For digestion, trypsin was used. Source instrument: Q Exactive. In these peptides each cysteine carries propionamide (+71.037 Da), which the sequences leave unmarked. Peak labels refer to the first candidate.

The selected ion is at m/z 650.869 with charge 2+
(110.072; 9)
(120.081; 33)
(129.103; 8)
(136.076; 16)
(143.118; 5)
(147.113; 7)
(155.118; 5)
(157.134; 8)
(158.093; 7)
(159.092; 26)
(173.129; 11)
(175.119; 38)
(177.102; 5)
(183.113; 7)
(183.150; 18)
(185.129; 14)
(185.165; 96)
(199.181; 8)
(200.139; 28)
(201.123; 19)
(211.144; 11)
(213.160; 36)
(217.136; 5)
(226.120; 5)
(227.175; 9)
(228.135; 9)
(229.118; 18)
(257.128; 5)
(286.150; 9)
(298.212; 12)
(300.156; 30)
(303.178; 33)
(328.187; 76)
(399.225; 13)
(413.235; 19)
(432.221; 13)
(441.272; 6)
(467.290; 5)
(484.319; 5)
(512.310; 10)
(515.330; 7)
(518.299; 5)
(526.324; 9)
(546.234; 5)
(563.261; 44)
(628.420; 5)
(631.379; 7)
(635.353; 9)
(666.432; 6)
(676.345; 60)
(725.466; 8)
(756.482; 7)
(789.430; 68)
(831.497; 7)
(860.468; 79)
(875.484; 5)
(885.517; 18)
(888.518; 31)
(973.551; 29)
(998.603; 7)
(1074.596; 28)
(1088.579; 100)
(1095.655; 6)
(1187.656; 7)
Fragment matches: 175.119 [y1 +R]; 303.178 [y2 +Q]; 432.221 [y3 +E]; 563.261 [y4 +M]; 676.345 [y5 +L]; 789.430 [y6 +L]; 860.468 [y7 +A]; 973.551 [y8 +L]; 1088.579 [y9 +D]; 1187.656 [y10 +V]; 213.160 [b2 +LV]; 328.187 [b3 +D]; 441.272 [b4 +L]; 512.310 [b5 +A]; 158.093 [y1-NH3]; 286.150 [y2-NH3]; 546.234 [y4-NH3]; 185.165 [a2]; 157.134 [internal-LA-CO]; 185.129 [internal-LA]; 199.181 [internal-LL-CO]; 201.123 [internal-DL-CO]; 227.175 [internal-LL]; 229.118 [internal-DL]; 298.212 [internal-LAL]; 300.156 [internal-DLA]; 399.225 [internal-VDLA]
Assignment: LVDLALLMEQR
Reliability: high
Molecular formula: C57H101N15O17S
Calculated monoisotopic mass: 1299.7221 Da
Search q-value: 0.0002
Residues whose order the peaks leave open: none